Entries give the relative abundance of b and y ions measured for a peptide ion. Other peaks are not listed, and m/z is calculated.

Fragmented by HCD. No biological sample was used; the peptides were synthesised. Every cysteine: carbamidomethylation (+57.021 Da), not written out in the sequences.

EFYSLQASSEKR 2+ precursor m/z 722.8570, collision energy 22
175.119  172 (y1)
277.118  365 (b2)
303.214  458 (y2)
440.182  180 (b3)
459.754  38 (y8(2+))
503.270  209 (y9(2+))
519.289  168 (y4)
527.214  158 (b4)
584.801  999 (y10(2+))
606.321  409 (y5)
640.298  84 (b5)
658.336  319 (y11(2+))
677.358  795 (y6)
768.356  127 (b6)
805.416  994 (y7)
839.393  140 (b7)
918.500  353 (y8)
926.425  31 (b8)
1005.532  539 (y9)
1142.500  94 (b10)
1168.596  296 (y10)

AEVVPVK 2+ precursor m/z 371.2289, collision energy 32
147.113  210 (y1)
201.087  306 (b2)
221.655  2 (y4(2+))
246.181  88 (y2)
300.155  44 (b3)
343.234  999 (y3)
399.224  5 (b4)
442.302  152 (y4)
541.371  112 (y5)
670.413  35 (y6)

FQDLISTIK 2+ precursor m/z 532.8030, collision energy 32
147.113  185 (y1)
260.197  158 (y2)
276.134  466 (b2)
361.245  144 (y3)
391.161  255 (b3)
448.277  468 (y4)
504.245  59 (b4)
561.361  263 (y5)
617.329  17 (b5)
674.445  183 (y6)
704.361  7 (b6)
789.472  999 (y7)
917.530  103 (y8)

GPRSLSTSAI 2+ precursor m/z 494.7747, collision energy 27
132.102  537 (y1)
203.139  445 (y2)
290.171  84 (y3)
311.183  27 (b3)
350.193  29 (b7(2+))
391.219  19 (y4)
393.709  134 (b8(2+))
398.215  85 (b4)
429.227  168 (b9(2+))
478.251  11 (y5)
511.299  160 (b5)
598.331  150 (b6)
699.378  274 (b7)
786.410  612 (b8)
857.448  999 (b9)

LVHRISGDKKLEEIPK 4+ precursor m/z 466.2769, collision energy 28
147.113  110 (y1)
213.160  110 (b2)
244.166  217 (y2)
253.664  20 (b4(2+))
310.206  16 (b5(2+))
350.219  15 (b3)
353.722  9 (b6(2+))
357.250  24 (y3)
378.896  31 (b10(3+))
415.235  8 (y11(3+))
416.591  17 (b11(3+))
428.761  46 (y7(2+))
439.746  100 (b8(2+))
459.605  18 (b12(3+))
486.292  18 (y4)
492.808  253 (y8(2+))
502.619  39 (b13(3+))
503.793  10 (b9(2+))
504.963  49 (y13(3+))
506.320  10 (b4)
540.314  72 (b14(3+))
550.649  999 (y14(3+))
567.841  31 (b10(2+))
572.665  24 (b15(3+))
578.832  24 (y10(2+))
583.672  316 (y15(3+))
615.335  44 (y5)
622.348  32 (y11(2+))
678.890  9 (y12(2+))
728.419  62 (y6)
753.425  57 (b13(2+))
809.967  33 (b14(2+))
856.514  17 (y7)

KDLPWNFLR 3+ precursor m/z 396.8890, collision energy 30
175.119  424 (y1)
218.139  52 (y3(2+))
244.129  87 (b2)
288.203  402 (y2)
320.676  40 (b5(2+))
357.213  567 (b3)
416.727  37 (y6(2+))
435.271  839 (y3)
454.266  402 (b4)
549.314  999 (y4)
640.345  86 (b5)
735.394  77 (y5)
754.388  45 (b6)

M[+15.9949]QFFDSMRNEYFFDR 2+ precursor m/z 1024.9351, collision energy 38
175.119  999 (y1)
276.101  65 (b2)
290.146  74 (y2)
437.214  72 (y3)
584.283  88 (y4)
682.806  773 (y10(2+))
740.320  89 (y11(2+))
747.346  194 (y5)
876.389  73 (y6)
990.432  203 (y7)

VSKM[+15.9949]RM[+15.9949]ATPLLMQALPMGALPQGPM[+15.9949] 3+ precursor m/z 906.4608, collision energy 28
166.053  108 (y1)
263.106  839 (y2)
320.127  545 (y3)
545.239  999 (y5)
630.844  47 (b11(2+))
658.323  90 (y6)
696.364  37 (b12(2+))
760.393  42 (b13(2+))
795.912  171 (b14(2+))
852.454  252 (b15(2+))
966.501  73 (b17(2+))
1014.475  166 (y10)
1030.530  331 (b19(2+))
1087.072  426 (b20(2+))
1199.628  182 (b22(2+))
1228.138  148 (b23(2+))

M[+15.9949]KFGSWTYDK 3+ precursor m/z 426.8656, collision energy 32
147.113  724 (y1)
213.105  33 (y3(2+))
262.140  999 (y2)
263.629  73 (y4(2+))
276.138  109 (b2)
423.206  90 (b3)
425.203  780 (y3)
480.228  48 (b4)
526.251  974 (y4)
567.260  128 (b5)
712.330  88 (y5)
753.339  21 (b6)
799.362  17 (y6)
856.384  143 (y7)
1003.452  17 (y8)